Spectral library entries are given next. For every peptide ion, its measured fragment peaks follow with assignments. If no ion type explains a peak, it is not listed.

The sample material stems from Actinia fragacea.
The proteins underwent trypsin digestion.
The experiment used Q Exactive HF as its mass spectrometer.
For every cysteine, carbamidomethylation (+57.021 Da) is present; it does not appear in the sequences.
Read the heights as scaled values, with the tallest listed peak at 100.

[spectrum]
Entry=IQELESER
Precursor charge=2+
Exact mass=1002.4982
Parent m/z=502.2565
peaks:
- 101.071 (5) imm. Q
- 102.055 (10) imm. E
- 158.092 (4) y(1)-NH3
- 175.119 (24) y(1)
- 215.138 (17) int(EL-CO)
- 225.123 (18) b(2)-NH3
- 240.097 (4) int(QE-H2O)
- 242.149 (32) b(2)
- 243.134 (9) int(EL)
- 258.109 (6) int(QE)
- 354.164 (5) b(3)-NH3
- 371.192 (8) b(3)
- 391.193 (20) y(3)
- 436.708 (33) y(7)-H2O²⁺
- 520.235 (24) y(4)
- 633.318 (42) y(5)
- 744.349 (15) y(6)-H2O
- 762.357 (100) y(6)
- 872.405 (4) y(7)-H2O
- 873.393 (29) y(7)-NH3
- 890.418 (28) y(7)
Reliability: very strong

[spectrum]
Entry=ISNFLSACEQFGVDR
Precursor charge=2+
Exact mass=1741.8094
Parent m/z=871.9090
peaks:
- 120.081 (5) imm. F
- 175.118 (14) y(1)
- 201.122 (3) b(2)
- 202.081 (6) int(SN)
- 233.164 (2) int(FL-CO)
- 234.122 (12) int(NF-CO)
- 261.158 (3) int(FL)
- 262.117 (8) int(NF)
- 290.144 (7) y(2)
- 297.153 (7) b(3)-H2O
- 315.164 (18) b(3)
- 331.139 (3) int(SNF-H2O)
- 349.148 (14) int(SNF)
- 375.201 (4) int(NFL)
- 434.238 (14) a(4)
- 444.222 (3) b(4)-H2O
- 445.204 (3) b(4)-NH3
- 446.232 (11) y(4)
- 462.231 (19) b(4)
- 593.301 (9) y(5)
- 721.356 (7) y(6)
- 850.398 (9) y(7)
- 1010.431 (26) y(8)
- 1081.466 (34) y(9)
- 1150.484 (3) y(10)-H2O
- 1151.472 (3) y(10)-NH3
- 1168.499 (100) y(10)
- 1281.584 (39) y(11)
- 1428.648 (9) y(12)
- 1542.682 (4) y(13)
Reliability: very strong

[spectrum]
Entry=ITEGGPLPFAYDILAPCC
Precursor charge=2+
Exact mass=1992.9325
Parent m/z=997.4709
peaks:
- 133.043 (3) imm. C(cam)
- 169.096 (2) int(AP)
- 179.048 (4) y(1)
- 211.143 (1) int(PL)
- 217.132 (1) int(PF-CO)
- 230.095 (10) int(PC-CO)
- 245.127 (2) int(PF)
- 258.090 (35) int(PC)
- 316.165 (4) int(PFA)
- 321.067 (3) y(2)-H2O
- 325.186 (1) int(GGPL)
- 329.126 (2) int(APC)
- 339.078 (29) y(2)
- 413.237 (2) int(DILA)
- 418.119 (1) y(3)-H2O
- 436.130 (100) y(3)
- 463.216 (1) int(AYDI)
- 479.227 (2) int(PFAY)
- 507.166 (12) y(4)
- 527.281 (2) a(6)
- 537.263 (3) b(6)-H2O
- 555.274 (2) b(6)
- 594.252 (10) int(PFAYD)
- 650.346 (3) b(7)-H2O
- 668.357 (3) b(7)
- 707.336 (4) int(PFAYDI)
- 912.475 (2) b(9)
- 983.512 (2) b(10)
- 1261.602 (2) b(12)
Reliability: very strong